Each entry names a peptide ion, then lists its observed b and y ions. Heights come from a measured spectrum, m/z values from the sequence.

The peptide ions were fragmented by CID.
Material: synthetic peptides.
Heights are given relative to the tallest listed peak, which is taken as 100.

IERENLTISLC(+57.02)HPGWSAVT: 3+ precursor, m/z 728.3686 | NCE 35
(219.134 1) (y2)
(243.134 1) (b2)
(290.171 1) (y3)
(377.203 3) (y4)
(378.206 1) (b6^2)
(399.235 1) (b3)
(427.711 1) (y8^2)
(428.730 1) (b7^2)
(485.272 3) (b8^2)
(507.727 1) (y9^2)
(528.278 2) (b4)
(528.788 2) (b9^2)
(563.282 3) (y5)
(564.269 3) (y10^2)
(585.330 4) (b10^2)
(620.304 4) (y6)
(642.321 3) (b5)
(664.327 5) (y12^2)
(665.345 5) (b11^2)
(714.851 7) (y13^2)
(717.357 7) (y7)
(733.875 2) (b12^2)
(755.405 1) (b6)
(771.393 1) (y14^2)
(782.401 1) (b13^2)
(810.912 2) (b14^2)
(828.414 3) (y15^2)
(854.416 2) (y8)
(856.452 2) (b7)
(947.467 9) (b16^2)
(969.536 2) (b8)
(970.986 2) (y17^2)
(982.986 100) (b17^2)
(1014.446 4) (y9)
(1056.568 2) (b9)
(1127.530 1) (y10)
(1169.652 1) (b10)
(1214.562 1) (y11)
(1327.646 1) (y12)
(1329.683 1) (b11)
(1466.742 1) (b12)

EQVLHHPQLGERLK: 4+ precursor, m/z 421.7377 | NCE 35
(147.113 3) (y1)
(182.452 1) (y4^3)
(201.459 1) (y5^3)
(208.653 5) (y3^2)
(239.154 1) (y6^3)
(258.108 4) (b2)
(260.197 1) (y2)
(273.174 1) (y4^2)
(281.149 1) (b7^3)
(301.685 2) (y5^2)
(304.164 1) (b5^2)
(314.191 77) (y8^3)
(357.177 4) (b3)
(358.227 4) (y6^2)
(359.877 18) (y9^3)
(361.530 1) (b9^3)
(380.537 1) (b10^3)
(405.563 87) (y10^3)
(416.298 3) (y3)
(421.219 1) (b7^2)
(422.256 1) (y7^2)
(443.258 100) (y11^3)
(470.782 41) (y8^2)
(475.585 3) (b12^3)
(476.281 77) (y12^3)
(485.249 2) (b8^2)
(513.279 29) (b13^3)
(539.312 15) (y9^2)
(545.341 3) (y4)
(570.301 1) (b10^2)
(602.362 4) (y5)
(607.841 6) (y10^2)
(634.823 1) (b11^2)
(715.446 3) (y6)
(744.379 1) (b6)
(841.432 1) (b7)
(843.505 1) (y7)
(940.557 1) (y8)

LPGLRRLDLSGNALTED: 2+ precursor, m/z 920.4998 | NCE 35
(263.087 1) (y2)
(268.166 1) (b3)
(364.135 2) (y3)
(381.250 1) (b4)
(461.285 13) (b8^2)
(477.219 2) (y4)
(517.827 1) (b9^2)
(537.351 5) (b5)
(548.256 2) (y5)
(561.343 3) (b10^2)
(646.875 9) (b12^2)
(652.328 4) (y12^2)
(662.299 2) (y6)
(682.394 15) (b13^2)
(693.452 9) (b6)
(719.321 2) (y7)
(730.379 8) (y13^2)
(738.936 12) (b14^2)
(789.460 21) (b15^2)
(806.353 17) (y8)
(806.536 17) (b7)
(815.431 78) (y15^2)
(853.981 100) (b16^2)
(921.563 3) (b8)
(1034.464 7) (y10)
(1034.647 7) (b9)
(1121.679 2) (b10)
(1147.548 1) (y11)
(1178.700 1) (b11)
(1292.743 1) (b12)
(1303.649 6) (y12)
(1363.781 1) (b13)
(1459.750 6) (y13)
(1476.865 1) (b14)
(1572.834 1) (y14)
(1629.855 1) (y15)

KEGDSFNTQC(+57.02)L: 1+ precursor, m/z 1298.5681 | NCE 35
(420.191 3) (y3)
(430.193 6) (b4)
(517.225 4) (b5)
(521.239 6) (y4)
(635.282 7) (y5)
(664.294 29) (b6)
(778.337 36) (b7)
(782.350 9) (y6)
(869.382 31) (y7)
(879.384 40) (b8)
(984.409 2) (y8)
(1007.443 100) (b9)
(1041.431 21) (y9)
(1167.474 73) (b10)
(1170.473 21) (y10)

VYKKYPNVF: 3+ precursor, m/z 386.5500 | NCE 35
(166.086 38) (y1)
(196.121 1) (b3^2)
(260.168 1) (b4^2)
(263.139 9) (b2)
(265.155 6) (y2)
(379.198 2) (y3)
(391.234 1) (b3)
(447.248 10) (b7^2)
(448.255 6) (y7^2)
(476.250 1) (y4)
(496.782 100) (b8^2)
(519.329 1) (b4)
(529.787 25) (y8^2)
(639.314 1) (y5)
(682.392 1) (b5)
(767.409 1) (y6)
(779.445 1) (b6)
(893.488 2) (b7)

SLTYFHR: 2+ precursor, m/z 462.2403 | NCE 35
(175.119 11) (y1)
(201.123 19) (b2)
(302.171 13) (b3)
(312.178 13) (y2)
(362.182 100) (y5^2)
(375.184 1) (b6^2)
(418.724 9) (y6^2)
(459.246 1) (y3)
(465.234 1) (b4)
(612.303 1) (b5)
(622.310 45) (y4)
(723.357 93) (y5)
(749.362 8) (b6)
(836.441 1) (y6)

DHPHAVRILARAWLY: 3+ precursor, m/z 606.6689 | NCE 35
(182.081 1) (y1)
(244.106 1) (b4^2)
(253.093 18) (b2)
(295.165 1) (y2)
(329.159 1) (b6^2)
(350.146 1) (b3)
(390.214 1) (y6^2)
(407.209 1) (b7^2)
(463.751 1) (b8^2)
(481.245 1) (y3)
(487.205 1) (b4)
(503.298 2) (y8^2)
(520.293 2) (b9^2)
(552.282 2) (y4)
(555.812 2) (b10^2)
(581.348 2) (y9^2)
(630.882 2) (y10^2)
(657.310 1) (b6)
(666.401 7) (y11^2)
(669.381 1) (b12^2)
(708.383 1) (y5)
(734.930 14) (y12^2)
(762.421 2) (b13^2)
(779.420 2) (y6)
(783.457 100) (y13^2)
(813.411 1) (b7)
(818.963 9) (b14^2)
(851.986 1) (y14^2)
(892.504 1) (y7)
(926.495 1) (b8)
(1005.588 1) (y8)
(1039.580 1) (b9)
(1110.617 1) (b10)
(1161.689 1) (y9)

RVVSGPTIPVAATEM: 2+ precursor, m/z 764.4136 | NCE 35
(256.177 1) (b2)
(279.101 1) (y2)
(349.203 1) (b7^2)
(355.245 4) (b3)
(380.149 4) (y3)
(405.745 1) (b8^2)
(442.277 1) (b4)
(451.186 2) (y4)
(454.272 1) (b9^2)
(499.299 1) (b5)
(522.223 4) (y5)
(539.324 2) (b11^2)
(574.843 4) (b12^2)
(596.352 1) (b6)
(621.291 1) (y6)
(625.367 5) (b13^2)
(689.888 7) (b14^2)
(697.399 2) (b7)
(718.344 82) (y7)
(810.483 100) (b8)
(831.428 1) (y8)
(907.536 1) (b9)
(932.476 1) (y9)
(1006.604 15) (b10)
(1029.529 1) (y10)
(1077.641 8) (b11)
(1086.550 2) (y11)
(1148.679 13) (b12)
(1173.582 4) (y12)
(1249.726 7) (b13)
(1272.650 1) (y13)
(1378.769 1) (b14)

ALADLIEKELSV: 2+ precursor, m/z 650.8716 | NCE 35
(185.128 1) (b2)
(205.118 22) (y2)
(256.166 2) (b3)
(318.202 4) (y3)
(371.193 9) (b4)
(409.237 1) (y7^2)
(427.753 1) (b8^2)
(447.245 3) (y4)
(484.277 24) (b5)
(492.274 12) (b9^2)
(523.292 1) (y9^2)
(548.816 30) (b10^2)
(558.811 4) (y10^2)
(575.340 22) (y5)
(592.332 97) (b11^2)
(597.361 39) (b6)
(615.353 1) (y11^2)
(704.383 39) (y6)
(726.403 21) (b7)
(817.467 30) (y7)
(854.498 8) (b8)
(930.551 6) (y8)
(983.541 33) (b9)
(1045.578 5) (y9)
(1096.625 100) (b10)
(1116.615 6) (y10)
(1183.657 8) (b11)
(1229.699 1) (y11)

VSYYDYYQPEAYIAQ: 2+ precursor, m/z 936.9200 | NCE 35
(331.198 1) (y3)
(350.171 1) (b3)
(494.261 5) (y4)
(513.234 5) (b4)
(565.298 1) (y5)
(628.261 3) (b5)
(694.341 1) (y6)
(791.325 86) (b6)
(791.393 86) (y7)
(919.452 26) (y8)
(954.388 14) (b7)
(1082.447 100) (b8)
(1082.515 100) (y9)
(1179.499 1) (b9)
(1245.579 2) (y10)
(1308.542 2) (b10)
(1360.606 1) (y11)
(1379.579 6) (b11)
(1523.669 1) (y12)
(1542.642 8) (b12)
(1655.726 5) (b13)
(1726.764 4) (b14)

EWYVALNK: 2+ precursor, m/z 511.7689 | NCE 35
(147.113 1) (y1)
(261.156 14) (y2)
(272.676 1) (y5^2)
(316.129 3) (b2)
(354.208 4) (y6^2)
(374.240 21) (y3)
(445.277 100) (y4)
(447.248 1) (y7^2)
(479.193 1) (b3)
(544.345 16) (y5)
(578.261 1) (b4)
(649.298 1) (b5)
(707.409 18) (y6)
(762.382 1) (b6)
(876.425 1) (b7)
(893.488 1) (y7)